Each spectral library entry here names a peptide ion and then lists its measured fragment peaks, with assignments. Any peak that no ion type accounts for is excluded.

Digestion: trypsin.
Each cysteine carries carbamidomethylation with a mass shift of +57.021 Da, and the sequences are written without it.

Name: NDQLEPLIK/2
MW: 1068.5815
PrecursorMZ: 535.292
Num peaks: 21
230.072 6 b_2
260.194 12 y_2
324.227 4 internal-PLI
341.107 8 b_3-NH3
358.132 22 b_3
373.277 5 y_3
443.221 3 a_4
470.326 100 y_4
471.215 10 b_4
478.269 2 y_8 2+
486.212 2 internal-DQLE
581.359 51 y_5-H2O
582.244 3 b_5-H2O
599.371 45 y_5
600.255 18 b_5
712.455 64 y_6
822.490 10 y_7-H2O
823.481 6 y_7-NH3
840.515 56 y_7
938.514 5 y_8-NH3
955.536 6 y_8
Probability: 99%